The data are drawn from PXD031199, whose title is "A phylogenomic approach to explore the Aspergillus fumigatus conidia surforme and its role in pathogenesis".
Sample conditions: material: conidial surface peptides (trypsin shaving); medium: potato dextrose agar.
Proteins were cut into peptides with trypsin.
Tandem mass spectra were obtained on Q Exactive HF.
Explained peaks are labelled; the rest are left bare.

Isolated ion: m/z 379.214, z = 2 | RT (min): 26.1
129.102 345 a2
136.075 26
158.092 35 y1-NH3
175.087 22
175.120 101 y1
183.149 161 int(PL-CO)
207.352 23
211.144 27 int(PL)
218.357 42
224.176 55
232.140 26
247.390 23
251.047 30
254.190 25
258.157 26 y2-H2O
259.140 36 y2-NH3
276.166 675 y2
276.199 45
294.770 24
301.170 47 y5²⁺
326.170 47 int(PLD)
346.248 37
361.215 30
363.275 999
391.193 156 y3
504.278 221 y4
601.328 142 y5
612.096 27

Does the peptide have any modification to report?
No.

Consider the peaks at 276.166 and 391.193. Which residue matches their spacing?
Spacing 115.027 -> aspartate (D), residue mass 115.027.

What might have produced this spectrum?
GVPLDTR
Probability: 0.99

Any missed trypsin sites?
Zero.